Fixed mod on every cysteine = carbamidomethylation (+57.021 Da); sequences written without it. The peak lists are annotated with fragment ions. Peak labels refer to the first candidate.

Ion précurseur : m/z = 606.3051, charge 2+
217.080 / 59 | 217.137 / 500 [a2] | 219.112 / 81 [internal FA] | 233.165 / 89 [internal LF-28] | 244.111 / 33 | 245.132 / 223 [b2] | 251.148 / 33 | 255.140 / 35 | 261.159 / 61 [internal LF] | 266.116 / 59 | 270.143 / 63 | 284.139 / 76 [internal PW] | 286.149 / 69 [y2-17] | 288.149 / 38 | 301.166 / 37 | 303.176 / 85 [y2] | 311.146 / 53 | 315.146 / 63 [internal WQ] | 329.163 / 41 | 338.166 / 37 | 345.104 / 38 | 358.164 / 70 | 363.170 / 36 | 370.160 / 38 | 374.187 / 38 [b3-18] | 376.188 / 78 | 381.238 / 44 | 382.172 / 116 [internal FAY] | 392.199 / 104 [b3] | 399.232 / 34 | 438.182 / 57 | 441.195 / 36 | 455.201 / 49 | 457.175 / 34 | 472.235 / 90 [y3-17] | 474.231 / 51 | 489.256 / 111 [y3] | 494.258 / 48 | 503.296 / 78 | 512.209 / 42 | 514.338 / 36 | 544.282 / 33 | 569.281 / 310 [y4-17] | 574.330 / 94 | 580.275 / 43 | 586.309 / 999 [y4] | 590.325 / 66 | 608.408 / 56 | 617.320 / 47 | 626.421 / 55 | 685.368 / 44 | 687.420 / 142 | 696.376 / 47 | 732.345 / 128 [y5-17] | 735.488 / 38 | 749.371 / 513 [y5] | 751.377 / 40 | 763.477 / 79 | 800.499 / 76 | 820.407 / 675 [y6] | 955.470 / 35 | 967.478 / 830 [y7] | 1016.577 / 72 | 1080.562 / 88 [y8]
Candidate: MLFAYPWQR
Confidence: 99%
Modifications: none | Monoisotopic mass: 1210.5957 Da | Share of listed intensity explained: 70% | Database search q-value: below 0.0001 | Species: Arabidopsis thaliana | Precursor neutral mass: 1210.596 Da | Order not shown by the fragments: Q8-R9

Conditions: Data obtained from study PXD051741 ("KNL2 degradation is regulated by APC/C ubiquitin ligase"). The sample was obtained from Arabidopsis thaliana. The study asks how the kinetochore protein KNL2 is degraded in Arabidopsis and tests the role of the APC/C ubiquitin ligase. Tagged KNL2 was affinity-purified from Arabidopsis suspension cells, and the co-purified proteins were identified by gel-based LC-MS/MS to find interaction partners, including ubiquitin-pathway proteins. Experimental condition: extract: IgG bead affinity purification, in-gel tryptic digest. The digesting enzyme was trypsin. Instrument used: maXis.